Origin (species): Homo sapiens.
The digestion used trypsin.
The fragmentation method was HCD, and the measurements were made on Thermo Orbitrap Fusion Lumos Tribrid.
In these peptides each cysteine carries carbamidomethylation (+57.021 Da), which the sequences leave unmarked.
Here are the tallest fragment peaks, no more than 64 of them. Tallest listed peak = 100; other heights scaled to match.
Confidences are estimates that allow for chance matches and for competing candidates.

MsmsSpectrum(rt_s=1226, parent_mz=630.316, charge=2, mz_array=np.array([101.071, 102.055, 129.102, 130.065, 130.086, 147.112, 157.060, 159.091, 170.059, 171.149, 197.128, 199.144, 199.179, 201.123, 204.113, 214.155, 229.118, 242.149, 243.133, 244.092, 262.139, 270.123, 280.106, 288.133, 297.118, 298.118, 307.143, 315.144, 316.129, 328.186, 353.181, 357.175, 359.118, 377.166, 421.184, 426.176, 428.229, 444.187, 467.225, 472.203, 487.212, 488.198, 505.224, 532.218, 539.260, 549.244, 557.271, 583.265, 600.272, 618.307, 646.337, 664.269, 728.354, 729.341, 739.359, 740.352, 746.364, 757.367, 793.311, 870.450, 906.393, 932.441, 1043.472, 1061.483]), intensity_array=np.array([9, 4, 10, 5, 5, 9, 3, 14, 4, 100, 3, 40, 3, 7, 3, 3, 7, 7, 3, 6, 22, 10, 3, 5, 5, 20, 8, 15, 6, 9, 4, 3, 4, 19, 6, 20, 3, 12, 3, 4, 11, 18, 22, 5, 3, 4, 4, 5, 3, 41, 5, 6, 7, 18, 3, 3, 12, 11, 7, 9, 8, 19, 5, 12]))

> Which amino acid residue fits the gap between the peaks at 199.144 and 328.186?
A gap of 129.042 fits glutamate (E), residue mass 129.043.

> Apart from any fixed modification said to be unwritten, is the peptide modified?
The answer is no.

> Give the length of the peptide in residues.
Its length is 10 residues.

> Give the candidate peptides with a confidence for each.
VVEWQLQDDK
ID confidence: 99%

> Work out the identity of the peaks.
171.149 a2
618.307 y5
199.144 b2
262.139 y2
505.224 y4
426.176 int EWQ-H2O
298.118 int EW-H2O
377.166 y3
932.441 y7
729.341 y6-NH3
488.198 y4-NH3
315.144 int WQ
159.091 imm(W)
444.187 int EWQ
746.364 y6
1061.483 y8
487.212 y4-H2O
129.102 y1-H2O
147.112 y1
328.186 b3
101.071 imm(Q)
728.354 y6-H2O
242.149 int QL
201.123 int VE-CO
229.118 int VE
316.129 int EW
244.092 int QD
288.133 int EW-CO
130.086 y1-NH3
1043.472 y8-H2O
102.055 imm(E)
359.118 int QDD
557.271 int EWQL
472.203 int LQDD
428.229 int WQL
214.155 int QL-CO
357.175 int LQD

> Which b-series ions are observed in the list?
b2 and b3.

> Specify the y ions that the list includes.
y1, y2, y3, y4, y5, y6, y7 and y8.

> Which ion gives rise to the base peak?
Ion a2 is the peak at m/z 171.149: the first 2 residues (VV), charge 1+, minus CO.